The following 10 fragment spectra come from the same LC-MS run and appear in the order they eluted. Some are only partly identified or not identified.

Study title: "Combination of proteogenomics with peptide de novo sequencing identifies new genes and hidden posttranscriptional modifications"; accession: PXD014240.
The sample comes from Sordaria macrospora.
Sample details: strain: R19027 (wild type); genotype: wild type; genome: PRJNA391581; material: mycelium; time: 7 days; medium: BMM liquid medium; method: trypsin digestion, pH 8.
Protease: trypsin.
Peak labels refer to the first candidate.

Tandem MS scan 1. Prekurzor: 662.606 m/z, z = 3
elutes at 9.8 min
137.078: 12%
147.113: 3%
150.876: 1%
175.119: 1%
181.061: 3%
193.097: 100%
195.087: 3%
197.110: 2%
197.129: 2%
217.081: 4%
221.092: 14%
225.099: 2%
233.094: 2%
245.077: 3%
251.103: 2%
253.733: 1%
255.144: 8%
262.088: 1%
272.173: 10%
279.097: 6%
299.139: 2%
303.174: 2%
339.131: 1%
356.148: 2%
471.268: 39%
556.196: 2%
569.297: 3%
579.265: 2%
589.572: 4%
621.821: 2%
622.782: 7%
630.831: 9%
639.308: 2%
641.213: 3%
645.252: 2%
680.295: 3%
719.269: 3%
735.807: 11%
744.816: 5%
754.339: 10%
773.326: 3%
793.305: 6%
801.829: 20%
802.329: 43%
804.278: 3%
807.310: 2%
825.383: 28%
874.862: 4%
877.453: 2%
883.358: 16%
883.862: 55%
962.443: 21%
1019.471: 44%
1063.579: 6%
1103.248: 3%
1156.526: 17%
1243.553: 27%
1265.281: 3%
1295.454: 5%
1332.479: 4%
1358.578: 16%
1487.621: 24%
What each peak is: y1 at 175.119; a2 at 193.097; int HG at 195.087; int DE-CO at 217.081; b2 at 221.092; int SH at 225.099; int DE at 245.077; int YD-CO at 251.103; y2-NH3 at 255.144; y2 at 272.173; int YD at 279.097; y4 at 471.268; y14-NH3++ at 735.807; y7 at 754.339; y15-NH3++ at 793.305; y15++ at 801.829; y8 at 825.383; y16++ at 883.358; y9 at 962.443; y10 at 1019.471; y11 at 1156.526; y12 at 1243.553; y13 at 1358.578; y14 at 1487.621
Interpretation: GYYDEDSHGHADAD[Dehydrated]AQPR 70%; GYYDEDSHGHAD[Dehydrated]ADAQPR 15%
Precursor neutral mass: 1984.796 Da

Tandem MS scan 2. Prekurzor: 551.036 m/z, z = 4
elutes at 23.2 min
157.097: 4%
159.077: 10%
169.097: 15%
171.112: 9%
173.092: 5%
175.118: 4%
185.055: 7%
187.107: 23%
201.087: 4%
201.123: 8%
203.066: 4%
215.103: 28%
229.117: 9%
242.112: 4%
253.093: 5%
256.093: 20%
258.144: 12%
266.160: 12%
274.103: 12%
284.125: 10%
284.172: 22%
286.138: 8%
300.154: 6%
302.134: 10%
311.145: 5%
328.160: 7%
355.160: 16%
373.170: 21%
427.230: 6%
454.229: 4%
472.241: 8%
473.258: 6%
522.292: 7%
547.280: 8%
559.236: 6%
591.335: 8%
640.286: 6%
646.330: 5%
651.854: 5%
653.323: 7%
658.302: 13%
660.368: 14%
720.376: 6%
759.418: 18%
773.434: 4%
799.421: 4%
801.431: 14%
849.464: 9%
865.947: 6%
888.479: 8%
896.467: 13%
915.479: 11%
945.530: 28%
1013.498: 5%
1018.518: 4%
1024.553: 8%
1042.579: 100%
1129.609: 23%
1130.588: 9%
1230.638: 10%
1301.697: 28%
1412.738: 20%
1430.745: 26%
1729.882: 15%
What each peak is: int SA at 159.077; int AV at 171.112; int AT at 173.092; int DS-H2O at 185.055; a2 at 187.107; int EA at 201.087; int VQ[Deamidated]-CO at 201.123; int DS at 203.066; b2 at 215.103; int VQ[Deamidated] at 229.117; int DSA-H2O at 256.093; int KE at 258.144; y2-H2O at 266.160; int DSA at 274.103; b3-H2O at 284.125; y2 at 284.172; int VQ[Deamidated]G at 286.138; int AVQ[Deamidated] at 300.154; b3 at 302.134; b4-H2O at 355.160; b4 at 373.170; b5-H2O at 454.229; b5 at 472.241; y5 at 591.335; b7-H2O at 640.286; int PPKEGH at 646.330; b7 at 658.302; y6 at 720.376; y8 at 945.530; y9 at 1042.579; y10 at 1129.609; y12 at 1301.697; y13-H2O at 1412.738; y13 at 1430.745; y16 at 1729.882
Interpretation: VDSAVQ[Deamidated]GLEATSPPKEGHIHK 95%
Bond coverage: 13 of 20; Precursor neutral mass: 2200.115 Da; Residues the ladder does not order: V1-D2, Q6-G7, A10-T11, P14-K15, G17-I19, H20-K21

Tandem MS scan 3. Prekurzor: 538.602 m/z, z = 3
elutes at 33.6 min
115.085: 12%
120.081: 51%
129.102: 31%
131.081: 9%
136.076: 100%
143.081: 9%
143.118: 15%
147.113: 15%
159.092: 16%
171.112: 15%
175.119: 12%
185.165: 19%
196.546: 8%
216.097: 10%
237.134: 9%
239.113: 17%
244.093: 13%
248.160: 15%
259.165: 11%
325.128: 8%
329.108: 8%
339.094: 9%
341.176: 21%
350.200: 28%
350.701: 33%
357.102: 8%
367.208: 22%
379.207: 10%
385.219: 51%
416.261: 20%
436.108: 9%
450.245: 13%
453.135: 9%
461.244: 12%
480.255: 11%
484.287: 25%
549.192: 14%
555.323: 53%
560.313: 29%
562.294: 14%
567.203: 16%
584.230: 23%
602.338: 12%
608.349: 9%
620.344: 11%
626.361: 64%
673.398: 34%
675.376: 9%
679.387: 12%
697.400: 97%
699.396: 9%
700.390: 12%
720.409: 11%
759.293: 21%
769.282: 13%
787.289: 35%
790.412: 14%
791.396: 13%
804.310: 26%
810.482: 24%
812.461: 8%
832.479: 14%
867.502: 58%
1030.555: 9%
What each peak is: int AA-CO at 115.085; y1-H2O at 129.102; immonium Y at 136.076; int AA at 143.081; a2 at 143.118; y1 at 147.113; b2 at 171.112; int VH at 237.134; int HT at 239.113; y2 at 248.160; y3-H2O at 367.208; int AAVH at 379.207; y3 at 385.219; y4 at 484.287; y5 at 555.323; b6-NH3 at 567.203; b6 at 584.230; y6-H2O at 608.349; y6 at 626.361; y7-H2O at 679.387; y7 at 697.400; b8-NH3 at 787.289; b8 at 804.310; y8 at 810.482; y9 at 867.502; y10 at 1030.555
Interpretation: LGNDSN[Ammonia-loss]YGLAAAVHTK 40%; LGN[Ammonia-loss]DSNYGLAAAVHTK 35%
Precursor neutral mass: 1612.784 Da

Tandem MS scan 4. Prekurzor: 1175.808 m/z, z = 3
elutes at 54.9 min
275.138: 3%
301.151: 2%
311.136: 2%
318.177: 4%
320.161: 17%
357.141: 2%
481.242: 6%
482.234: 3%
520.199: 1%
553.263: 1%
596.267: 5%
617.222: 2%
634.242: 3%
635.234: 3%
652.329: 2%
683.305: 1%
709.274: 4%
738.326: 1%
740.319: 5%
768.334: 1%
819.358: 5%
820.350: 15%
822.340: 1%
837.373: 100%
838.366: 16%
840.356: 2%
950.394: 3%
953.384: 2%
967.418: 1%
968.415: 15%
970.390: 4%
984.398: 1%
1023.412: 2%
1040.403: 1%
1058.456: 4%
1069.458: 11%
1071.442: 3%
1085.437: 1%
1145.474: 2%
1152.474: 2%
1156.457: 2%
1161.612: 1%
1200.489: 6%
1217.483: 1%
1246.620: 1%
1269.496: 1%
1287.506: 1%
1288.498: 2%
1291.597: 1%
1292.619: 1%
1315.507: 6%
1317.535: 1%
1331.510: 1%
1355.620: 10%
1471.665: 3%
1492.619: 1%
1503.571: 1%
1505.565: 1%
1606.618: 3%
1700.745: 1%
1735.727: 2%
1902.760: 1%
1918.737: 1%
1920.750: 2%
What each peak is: y3-NH3 at 301.151; y3 at 318.177; b3 at 320.161; int PGSD at 357.141; y4 at 481.242; int PGSDY at 520.199; y5 at 596.267; int PGSDYN at 634.242; y6 at 683.305; y7 at 740.319; y8-H2O at 819.358; y8-NH3 at 820.350; y8 at 837.373; b15++ at 840.356; y9-H2O at 950.394; y9 at 968.415; b9 at 1040.403; y10 at 1069.458; y11 at 1200.489; b11-H2O at 1287.506; b11-NH3 at 1288.498; y12 at 1315.507; y14 at 1503.571; b18-NH3 at 1918.737
Interpretation: GYVM[Oxidation]SDWNAQHTTN[Deamidated]GAANSGMDMTMPGSDYNGK 60%; GYVMSDWNAQHTTNGAANSGM[Oxidation]DMTMPGSDYNGK at M+1 10%; GYVM[Oxidation]SDWNAQHTTNGAAN[Deamidated]SGMDMTMPGSDYNGK 10%
Precursor neutral mass: 3524.402 Da

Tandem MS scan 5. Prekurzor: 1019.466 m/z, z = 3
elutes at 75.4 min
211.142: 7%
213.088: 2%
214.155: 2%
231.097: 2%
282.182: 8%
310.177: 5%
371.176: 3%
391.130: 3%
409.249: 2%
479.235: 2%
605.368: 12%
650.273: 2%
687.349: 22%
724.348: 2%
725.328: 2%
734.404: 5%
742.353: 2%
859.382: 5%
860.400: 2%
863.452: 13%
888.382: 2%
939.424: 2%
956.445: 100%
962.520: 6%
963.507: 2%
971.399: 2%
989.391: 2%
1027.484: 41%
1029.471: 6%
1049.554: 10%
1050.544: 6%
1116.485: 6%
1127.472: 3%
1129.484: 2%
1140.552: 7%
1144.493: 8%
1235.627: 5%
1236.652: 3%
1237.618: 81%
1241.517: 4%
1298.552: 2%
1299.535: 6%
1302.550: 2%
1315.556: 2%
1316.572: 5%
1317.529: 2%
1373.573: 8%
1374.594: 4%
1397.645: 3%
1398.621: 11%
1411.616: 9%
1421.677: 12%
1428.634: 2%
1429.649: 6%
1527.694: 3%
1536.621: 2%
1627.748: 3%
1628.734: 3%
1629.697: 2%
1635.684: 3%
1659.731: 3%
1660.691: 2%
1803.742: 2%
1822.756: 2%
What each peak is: int PI at 211.142; int TE-H2O at 213.088; a2 at 214.155; int TE at 231.097; int PIA at 282.182; int C[Carbamidomethyl]PI at 371.176; int TEC[Carbamidomethyl] at 391.130; b12-NH3++ at 650.273; y5 at 687.349; b6-H2O at 724.348; b6-NH3 at 725.328; b6 at 742.353; y7 at 859.382; y8-NH3 at 939.424; y8 at 956.445; b8-NH3 at 971.399; y9 at 1027.484; b10-NH3 at 1127.472; y10 at 1140.552; b10 at 1144.493; y11 at 1237.618; b11-H2O at 1241.517; b12-H2O at 1298.552; b12-NH3 at 1299.535; b12 at 1316.572; y12 at 1397.645; b13-H2O at 1411.616; b13 at 1429.649; y14 at 1627.748; b15 at 1659.731
Interpretation: QLESFHMDGVN[Deamidated]GITEC[Carbamidomethyl]PIAPGDTFTYR 80%
Precursor neutral mass: 3055.376 Da

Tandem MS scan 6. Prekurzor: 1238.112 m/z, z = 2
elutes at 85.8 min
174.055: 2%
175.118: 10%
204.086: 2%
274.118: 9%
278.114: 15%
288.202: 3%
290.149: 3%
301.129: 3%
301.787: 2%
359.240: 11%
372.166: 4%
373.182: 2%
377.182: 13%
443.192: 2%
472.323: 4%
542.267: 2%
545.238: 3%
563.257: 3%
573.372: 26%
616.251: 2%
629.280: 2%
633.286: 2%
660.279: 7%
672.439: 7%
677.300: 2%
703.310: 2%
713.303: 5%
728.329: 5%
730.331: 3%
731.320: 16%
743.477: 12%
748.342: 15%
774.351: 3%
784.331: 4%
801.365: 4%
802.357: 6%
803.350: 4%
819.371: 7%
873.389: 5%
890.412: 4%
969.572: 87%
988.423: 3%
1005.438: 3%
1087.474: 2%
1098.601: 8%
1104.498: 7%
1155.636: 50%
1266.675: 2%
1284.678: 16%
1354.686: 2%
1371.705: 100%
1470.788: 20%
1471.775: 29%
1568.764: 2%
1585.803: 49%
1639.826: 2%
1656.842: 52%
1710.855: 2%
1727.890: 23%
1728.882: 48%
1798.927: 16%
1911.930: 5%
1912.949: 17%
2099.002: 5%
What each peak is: y1 at 175.118; b2 at 278.114; y2 at 288.202; int W[Trp->Kynurenin]V at 290.149; int WN at 301.129; y3 at 359.240; int WNA at 372.166; b3 at 377.182; y4 at 472.323; b4 at 563.257; y5 at 573.372; b5-NH3 at 660.279; y6 at 672.439; b5 at 677.300; b6-H2O at 730.331; b6-NH3 at 731.320; y7 at 743.477; b6 at 748.342; b7-H2O at 801.365; b7-NH3 at 802.357; b7 at 819.371; b8-NH3 at 873.389; b8 at 890.412; y9 at 969.572; b9-NH3 at 988.423; b9 at 1005.438; b10-NH3 at 1087.474; y10 at 1098.601; b10 at 1104.498; y11 at 1155.636; y12-H2O at 1266.675; y12 at 1284.678; y13-NH3 at 1354.686; y13 at 1371.705; y14 at 1470.788; y15-NH3 at 1568.764; y15 at 1585.803; y16-NH3 at 1639.826; y16 at 1656.842; y17-NH3 at 1710.855; y17 at 1727.890; y18 at 1798.927; y19 at 1912.949; y20 at 2099.002
Interpretation: SW[Trp->Kynurenin]VWNAAADVSEGEPEAVTLAIR 85%
Bond coverage: 20 of 22; Precursor neutral mass: 2474.209 Da; Residues the ladder does not order: S1-W2, P15-E16

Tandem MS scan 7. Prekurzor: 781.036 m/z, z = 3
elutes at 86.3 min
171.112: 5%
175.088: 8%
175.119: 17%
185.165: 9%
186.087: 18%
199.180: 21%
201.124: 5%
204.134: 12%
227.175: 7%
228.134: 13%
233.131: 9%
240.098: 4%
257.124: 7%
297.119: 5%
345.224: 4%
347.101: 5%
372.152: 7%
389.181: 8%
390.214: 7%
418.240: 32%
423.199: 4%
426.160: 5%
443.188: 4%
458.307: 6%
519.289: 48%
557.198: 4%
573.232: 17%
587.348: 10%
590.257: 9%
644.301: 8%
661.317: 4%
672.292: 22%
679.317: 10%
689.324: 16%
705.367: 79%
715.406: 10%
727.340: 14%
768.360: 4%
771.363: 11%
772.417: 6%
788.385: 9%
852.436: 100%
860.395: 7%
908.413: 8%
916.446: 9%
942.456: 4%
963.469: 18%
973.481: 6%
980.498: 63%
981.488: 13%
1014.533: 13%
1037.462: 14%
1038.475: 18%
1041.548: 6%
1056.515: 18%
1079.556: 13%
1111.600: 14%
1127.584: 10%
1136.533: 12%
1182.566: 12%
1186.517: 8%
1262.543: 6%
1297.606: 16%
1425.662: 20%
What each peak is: y1 at 175.119; b2 at 186.087; int VQ at 228.134; b3-NH3 at 240.098; b3 at 257.124; b4-NH3 at 297.119; int GADC at 347.101; int NAGE at 372.152; y4 at 418.240; b5-NH3 at 426.160; b5 at 443.188; y5 at 519.289; b6-NH3 at 573.232; b6 at 590.257; b7-NH3 at 672.292; b7 at 689.324; y6 at 705.367; y14-H2O++ at 768.360; b8-NH3 at 771.363; b8 at 788.385; y7 at 852.436; b9 at 916.446; y8-NH3 at 963.469; b10 at 973.481; y8 at 980.498; y9 at 1079.556; y10 at 1182.566; b13 at 1262.543; y11 at 1297.606; y13 at 1425.662
Interpretation: ANAGEFVVQGADCVQFWTGSVR 98%
Bond coverage: 17 of 21; Precursor neutral mass: 2340.086 Da; Residues the ladder does not order: A1-N2, G4-E5, G19-V21

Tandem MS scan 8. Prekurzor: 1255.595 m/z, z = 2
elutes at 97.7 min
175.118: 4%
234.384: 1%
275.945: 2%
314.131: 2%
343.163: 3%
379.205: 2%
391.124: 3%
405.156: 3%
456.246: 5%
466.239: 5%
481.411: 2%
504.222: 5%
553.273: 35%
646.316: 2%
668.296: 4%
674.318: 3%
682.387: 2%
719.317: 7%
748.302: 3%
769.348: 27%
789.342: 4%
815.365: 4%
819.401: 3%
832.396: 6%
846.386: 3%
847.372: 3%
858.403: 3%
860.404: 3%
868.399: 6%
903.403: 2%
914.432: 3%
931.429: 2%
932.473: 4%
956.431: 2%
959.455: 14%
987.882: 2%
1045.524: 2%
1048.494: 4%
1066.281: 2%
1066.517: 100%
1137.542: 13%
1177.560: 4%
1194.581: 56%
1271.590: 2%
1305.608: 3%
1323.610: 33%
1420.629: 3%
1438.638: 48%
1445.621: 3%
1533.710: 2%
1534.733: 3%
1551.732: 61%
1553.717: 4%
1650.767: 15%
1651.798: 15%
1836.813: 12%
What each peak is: y1 at 175.118; int GLGD at 343.163; y3 at 379.205; int GDW[Dioxidation] at 391.124; int W[Dioxidation]W at 405.156; b5 at 456.246; y4 at 466.239; int W[Dioxidation]WV at 504.222; y5 at 553.273; a6 at 646.316; y6 at 668.296; b6 at 674.318; y7 at 769.348; a7 at 832.396; b7 at 860.404; y8 at 868.399; b8 at 959.455; y10-H2O at 1048.494; y10 at 1066.517; y11 at 1137.542; y12-NH3 at 1177.560; y12 at 1194.581; y13-H2O at 1305.608; y13 at 1323.610; y14-H2O at 1420.629; y14 at 1438.638; y15-H2O at 1533.710; y15 at 1551.732; y16 at 1650.767
Interpretation: IGLGDW[Dioxidation]WVLDEGAPTVTDSSGFR 80%; IGLGDWW[Dioxidation]VLDEGAPTVTDSSGFR 5%
Precursor neutral mass: 2509.175 Da

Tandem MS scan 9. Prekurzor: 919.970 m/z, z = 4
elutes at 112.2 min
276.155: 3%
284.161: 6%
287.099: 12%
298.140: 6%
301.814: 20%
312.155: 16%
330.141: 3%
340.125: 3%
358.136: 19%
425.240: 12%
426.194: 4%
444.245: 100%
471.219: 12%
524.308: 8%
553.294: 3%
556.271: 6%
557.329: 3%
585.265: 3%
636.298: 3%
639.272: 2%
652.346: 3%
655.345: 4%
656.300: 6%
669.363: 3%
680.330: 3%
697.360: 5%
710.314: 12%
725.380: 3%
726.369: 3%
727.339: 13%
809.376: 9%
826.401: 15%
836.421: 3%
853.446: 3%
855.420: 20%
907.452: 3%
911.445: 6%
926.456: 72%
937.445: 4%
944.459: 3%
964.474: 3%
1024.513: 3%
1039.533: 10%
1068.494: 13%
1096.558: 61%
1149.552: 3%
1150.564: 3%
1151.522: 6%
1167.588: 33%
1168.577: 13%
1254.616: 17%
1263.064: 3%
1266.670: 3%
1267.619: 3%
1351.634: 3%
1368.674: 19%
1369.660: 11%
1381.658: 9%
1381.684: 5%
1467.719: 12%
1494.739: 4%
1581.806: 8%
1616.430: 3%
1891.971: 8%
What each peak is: y2 at 276.155; b3 at 287.099; int PAE at 298.140; int PDV at 312.155; a4 at 330.141; b4-H2O at 340.125; b4 at 358.136; int PDVL at 425.240; y4 at 444.245; b5 at 471.219; int PDVLV at 524.308; y5 at 557.329; b6 at 585.265; b7-NH3 at 639.272; b7 at 656.300; b8-NH3 at 710.314; y15-H2O++ at 725.380; b8 at 727.339; b9-NH3 at 809.376; b9 at 826.401; y8 at 855.420; y9 at 926.456; b10-NH3 at 937.445; y10 at 1039.533; b11 at 1068.494; y11 at 1096.558; b12-H2O at 1149.552; b12-NH3 at 1150.564; b12 at 1167.588; y13 at 1254.616; y14-NH3 at 1351.634; y14 at 1368.674; b14 at 1381.658; y15 at 1467.719; b15 at 1494.739; y19 at 1891.971
Interpretation: DGNAINAAVQNVVDLYGAPDVLVNSAGIAD[Dehydrated]SNIPAEK 75%; DGNAINAAVQNVVDLYGAPDVLVNSAGIADS[Dehydrated]NIPAEK 15%
Precursor neutral mass: 3675.851 Da

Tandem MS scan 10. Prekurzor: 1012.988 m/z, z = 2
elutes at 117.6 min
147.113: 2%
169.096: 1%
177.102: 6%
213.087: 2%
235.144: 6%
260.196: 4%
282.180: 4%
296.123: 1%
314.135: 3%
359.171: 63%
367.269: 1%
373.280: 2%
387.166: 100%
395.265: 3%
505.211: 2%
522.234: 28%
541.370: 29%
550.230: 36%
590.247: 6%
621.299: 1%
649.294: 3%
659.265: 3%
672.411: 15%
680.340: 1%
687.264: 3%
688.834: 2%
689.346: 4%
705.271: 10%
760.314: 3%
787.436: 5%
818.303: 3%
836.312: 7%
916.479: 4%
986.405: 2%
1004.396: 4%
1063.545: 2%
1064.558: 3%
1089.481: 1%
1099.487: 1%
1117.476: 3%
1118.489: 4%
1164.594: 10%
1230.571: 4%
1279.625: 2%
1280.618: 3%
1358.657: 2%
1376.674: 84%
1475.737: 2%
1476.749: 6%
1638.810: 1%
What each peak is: y1 at 147.113; int PA at 169.096; int PD at 213.087; y2 at 260.196; int PAL at 282.180; int PDT-H2O at 296.123; int PDT at 314.135; a4 at 359.171; y3 at 373.280; b4 at 387.166; int PALL at 395.265; a5 at 522.234; y5 at 541.370; b5 at 550.230; int PDTFE at 590.247; a6 at 621.299; b6 at 649.294; y6 at 672.411; y12++ at 688.834; int PDTFED at 705.271; y7 at 787.436; y8 at 916.479; y9 at 1063.545; y10 at 1164.594; y11 at 1279.625; y12-H2O at 1358.657; y12 at 1376.674; y13 at 1475.737; y14 at 1638.810
Interpretation: [Glu->pyro-Glu]-EAGFYVPDTFEDMPALLK 75%
Precursor neutral mass: 2023.961 Da